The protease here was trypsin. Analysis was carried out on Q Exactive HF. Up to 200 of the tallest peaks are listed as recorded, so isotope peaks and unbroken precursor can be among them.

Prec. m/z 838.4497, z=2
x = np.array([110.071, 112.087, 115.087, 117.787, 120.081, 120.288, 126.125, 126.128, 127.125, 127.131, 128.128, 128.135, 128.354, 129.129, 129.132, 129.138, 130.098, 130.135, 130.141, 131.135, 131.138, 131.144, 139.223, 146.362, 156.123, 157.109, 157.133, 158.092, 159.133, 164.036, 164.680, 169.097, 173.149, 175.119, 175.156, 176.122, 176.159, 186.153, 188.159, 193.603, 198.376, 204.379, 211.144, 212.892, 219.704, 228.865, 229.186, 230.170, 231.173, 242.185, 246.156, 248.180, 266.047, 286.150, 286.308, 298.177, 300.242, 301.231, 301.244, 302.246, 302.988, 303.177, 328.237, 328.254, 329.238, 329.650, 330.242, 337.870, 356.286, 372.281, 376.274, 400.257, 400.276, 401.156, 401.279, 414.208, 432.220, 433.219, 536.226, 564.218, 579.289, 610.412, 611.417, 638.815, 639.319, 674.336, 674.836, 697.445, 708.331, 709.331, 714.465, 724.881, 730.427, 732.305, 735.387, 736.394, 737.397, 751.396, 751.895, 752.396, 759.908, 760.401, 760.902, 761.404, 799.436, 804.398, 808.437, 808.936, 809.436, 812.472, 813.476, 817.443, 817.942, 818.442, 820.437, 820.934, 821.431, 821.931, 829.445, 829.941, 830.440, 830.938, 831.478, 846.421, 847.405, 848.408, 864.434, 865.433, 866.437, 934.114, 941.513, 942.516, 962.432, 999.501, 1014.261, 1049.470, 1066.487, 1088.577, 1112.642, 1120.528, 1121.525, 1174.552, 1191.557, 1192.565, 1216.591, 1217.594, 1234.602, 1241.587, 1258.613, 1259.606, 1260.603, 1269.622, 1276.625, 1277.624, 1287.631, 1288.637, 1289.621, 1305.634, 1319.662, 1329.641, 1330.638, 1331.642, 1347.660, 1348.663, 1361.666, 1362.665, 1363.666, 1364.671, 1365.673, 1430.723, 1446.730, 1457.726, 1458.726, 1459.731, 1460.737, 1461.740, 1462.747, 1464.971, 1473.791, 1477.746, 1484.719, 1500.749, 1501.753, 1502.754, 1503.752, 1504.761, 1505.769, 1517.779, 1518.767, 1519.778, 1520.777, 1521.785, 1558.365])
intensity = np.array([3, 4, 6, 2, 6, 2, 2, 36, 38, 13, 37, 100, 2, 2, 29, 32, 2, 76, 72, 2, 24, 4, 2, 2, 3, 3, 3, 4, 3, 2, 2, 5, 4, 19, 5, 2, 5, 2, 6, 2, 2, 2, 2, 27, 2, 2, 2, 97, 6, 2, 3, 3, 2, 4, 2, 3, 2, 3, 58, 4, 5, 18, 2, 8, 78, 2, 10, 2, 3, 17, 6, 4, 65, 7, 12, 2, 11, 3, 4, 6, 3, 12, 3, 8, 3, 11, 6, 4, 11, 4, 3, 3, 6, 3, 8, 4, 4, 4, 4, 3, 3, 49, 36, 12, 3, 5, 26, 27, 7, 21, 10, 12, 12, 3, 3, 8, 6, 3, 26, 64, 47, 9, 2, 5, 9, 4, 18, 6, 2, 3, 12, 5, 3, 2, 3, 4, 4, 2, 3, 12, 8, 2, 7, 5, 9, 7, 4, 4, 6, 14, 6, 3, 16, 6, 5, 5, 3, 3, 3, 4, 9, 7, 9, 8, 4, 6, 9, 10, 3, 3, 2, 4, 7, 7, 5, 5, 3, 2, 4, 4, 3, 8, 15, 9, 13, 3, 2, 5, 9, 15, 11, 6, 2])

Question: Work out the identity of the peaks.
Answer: 112.087 -> immonium R-NH3, 120.081 -> immonium F, 126.125 -> reporter, 126.128 -> reporter, 127.125 -> reporter, 127.131 -> reporter, 128.128 -> reporter, 128.135 -> reporter, 129.129 -> reporter, 129.132 -> reporter, 129.138 -> reporter, 130.135 -> reporter, 130.141 -> reporter, 131.135 -> reporter, 131.138 -> reporter, 131.144 -> reporter, 157.109 -> y1-H2O, 158.092 -> y1-NH3, 169.097 -> internal AP, 175.119 -> y1, 176.122 -> y1 iso1, 211.144 -> internal PL, 230.170 -> cleaved tag, 231.173 -> cleaved tag iso1, 246.156 -> y2, 286.150 -> y3-NH3, 298.177 -> internal PLS, 301.244 -> a1, 302.246 -> a1 iso1, 303.177 -> y3, 329.238 -> b1, 330.242 -> b1 iso1, 372.281 -> a2, 400.276 -> b2, 401.279 -> b2 iso1, 414.208 -> y4-H2O, 432.220 -> y4, 433.219 -> internal EFR, 610.412 -> b4, 611.417 -> b4 iso1, 638.815 -> y11^2+, 639.319 -> y11^2+ iso1, 674.336 -> y12^2+, 674.836 -> y12^2+ iso1, 697.445 -> b5, 735.387 -> y6, 736.394 -> y6 iso1, 751.396 -> b12^2+, 751.895 -> b12^2+ iso1, 752.396 -> b12^2+ iso2, 812.472 -> b6, 813.476 -> b6 iso1, 829.445 -> precursor-H2O^2+, 829.941 -> precursor-NH3^2+, 830.440 -> precursor-NH3^2+ iso1, 830.938 -> precursor-NH3^2+ iso2, 846.421 -> y7-H2O, 847.405 -> y7-NH3, 848.408 -> y7-NH3 iso1, 864.434 -> y7, 865.433 -> y7 iso1, 866.437 -> y7 iso2, 941.513 -> b7, 942.516 -> b7 iso1, 962.432 -> y8-NH3, 1049.470 -> y9-NH3, 1066.487 -> y9, 1088.577 -> b8, 1258.613 -> y11-H2O, 1259.606 -> y11-NH3, 1260.603 -> y11-NH3 iso1, 1276.625 -> y11, 1277.624 -> y11 iso1, 1329.641 -> y12-H2O, 1330.638 -> y12-NH3, 1331.642 -> y12-NH3 iso1, 1347.660 -> y12, 1348.663 -> y12 iso1

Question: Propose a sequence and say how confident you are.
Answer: [+229.1629]-VAPLSDEFREGAR
Conf.: secure

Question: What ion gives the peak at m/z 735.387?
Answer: m/z 735.387 = y6; the last 6 residues (FREGAR), charge 1+.

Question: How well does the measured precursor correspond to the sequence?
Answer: The m/z should be 838.4519 in theory, so the error is -2.6 ppm.

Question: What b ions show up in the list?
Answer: b1, b2, b4, b5, b6, b7, b8 and b12.